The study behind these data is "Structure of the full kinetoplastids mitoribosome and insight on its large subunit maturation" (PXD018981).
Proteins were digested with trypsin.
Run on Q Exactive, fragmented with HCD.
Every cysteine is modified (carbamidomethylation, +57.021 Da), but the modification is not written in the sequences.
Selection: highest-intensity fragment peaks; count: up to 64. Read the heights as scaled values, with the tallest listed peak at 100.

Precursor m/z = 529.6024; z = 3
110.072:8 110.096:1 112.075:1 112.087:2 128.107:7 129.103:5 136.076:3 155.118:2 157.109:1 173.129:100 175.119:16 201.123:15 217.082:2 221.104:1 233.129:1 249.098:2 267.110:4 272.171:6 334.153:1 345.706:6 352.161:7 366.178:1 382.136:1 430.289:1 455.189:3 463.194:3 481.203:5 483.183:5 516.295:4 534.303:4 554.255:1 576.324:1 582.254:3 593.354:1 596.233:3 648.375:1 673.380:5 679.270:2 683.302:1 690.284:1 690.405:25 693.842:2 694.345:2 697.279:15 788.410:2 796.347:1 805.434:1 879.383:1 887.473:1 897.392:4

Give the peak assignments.
110.072: imm. H; 112.087: imm. R-17; 136.076: imm. Y; 157.109: y1-18; 173.129: a2; 175.119: y1; 201.123: b2; 217.082: int(TD); 249.098: int(EH-18); 267.110: int(EH); 345.706: y5^2; 352.161: int(HVD); 366.178: int(EHV); 382.136: int(DEH); 430.289: y3; 481.203: int(DEHV); 483.183: int(TDEH); 516.295: int(PYVR); 576.324: y4-17; 593.354: y4; 673.380: y5-17; 683.302: b6; 690.405: y5; 693.842: y11^2; 694.345: y11^2 13C; 788.410: y6-17; 805.434: y6; 879.383: b8-18; 887.473: y7-17; 897.392: b8

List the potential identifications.
TVTDEHVDPYVRR
Confidence: very strong

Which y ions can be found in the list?
y1, y3, y4, y5, y6 and y11.